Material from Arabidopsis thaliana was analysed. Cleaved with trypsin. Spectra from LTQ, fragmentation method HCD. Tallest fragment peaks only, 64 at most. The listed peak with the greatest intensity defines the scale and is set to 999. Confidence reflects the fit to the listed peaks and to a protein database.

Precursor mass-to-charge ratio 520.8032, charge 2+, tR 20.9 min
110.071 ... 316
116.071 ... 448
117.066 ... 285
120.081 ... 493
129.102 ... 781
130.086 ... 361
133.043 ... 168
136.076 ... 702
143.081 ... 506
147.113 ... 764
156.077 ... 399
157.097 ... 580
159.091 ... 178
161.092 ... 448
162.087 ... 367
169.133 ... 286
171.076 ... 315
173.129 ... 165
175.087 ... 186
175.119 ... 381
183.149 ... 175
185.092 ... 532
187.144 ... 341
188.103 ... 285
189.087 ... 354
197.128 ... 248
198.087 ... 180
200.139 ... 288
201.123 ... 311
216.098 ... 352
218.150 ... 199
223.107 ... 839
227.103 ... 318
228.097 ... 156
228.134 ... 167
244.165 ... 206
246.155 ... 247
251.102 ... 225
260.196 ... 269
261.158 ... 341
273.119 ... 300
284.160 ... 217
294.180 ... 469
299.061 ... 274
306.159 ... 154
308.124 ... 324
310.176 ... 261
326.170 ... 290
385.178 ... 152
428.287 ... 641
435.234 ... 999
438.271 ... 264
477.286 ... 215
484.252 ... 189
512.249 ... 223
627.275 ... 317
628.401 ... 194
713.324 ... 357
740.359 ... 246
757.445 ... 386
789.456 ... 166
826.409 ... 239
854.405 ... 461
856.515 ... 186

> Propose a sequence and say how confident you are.
SPVETVPLAK
How sure: almost certain

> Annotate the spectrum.
y1-H2O: 129.102
y1-NH3: 130.086
y1: 147.113
a2: 157.097
b2: 185.092
y2-H2O: 200.139
y2-NH3: 201.123
y2: 218.150
b3: 284.160
PVE internal: 326.170
y4: 428.287
y9²⁺: 477.286
y6: 628.401
y7: 757.445
y8: 856.515